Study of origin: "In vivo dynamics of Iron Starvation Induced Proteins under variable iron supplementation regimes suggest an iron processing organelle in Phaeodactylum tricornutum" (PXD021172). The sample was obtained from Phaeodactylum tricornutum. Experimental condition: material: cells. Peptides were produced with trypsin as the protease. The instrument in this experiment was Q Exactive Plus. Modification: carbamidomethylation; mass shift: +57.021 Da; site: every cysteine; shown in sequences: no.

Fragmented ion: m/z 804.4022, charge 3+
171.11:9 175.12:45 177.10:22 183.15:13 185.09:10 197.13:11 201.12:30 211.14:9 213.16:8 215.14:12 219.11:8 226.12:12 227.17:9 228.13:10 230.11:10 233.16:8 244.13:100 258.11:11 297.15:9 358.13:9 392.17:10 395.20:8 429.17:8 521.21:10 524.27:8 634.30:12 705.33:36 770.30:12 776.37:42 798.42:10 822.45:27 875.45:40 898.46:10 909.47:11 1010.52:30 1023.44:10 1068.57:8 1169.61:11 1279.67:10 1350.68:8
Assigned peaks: y1 175.12, b3 358.13, y3 392.17, b4 429.17, y4 521.21, y5 634.30, y6 705.33, y7 776.37, y8 875.45, y17-NH3^2 898.46, y13 1350.68
Leading candidate: NNEALGLVYSSTSSIVAALECGR (confidence 90%)
Mods: only the fixed ones
Monoisotopic mass: 2410.1798 Da
Explained intensity: 34%
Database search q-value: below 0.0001
Observed mass: 2410.185 Da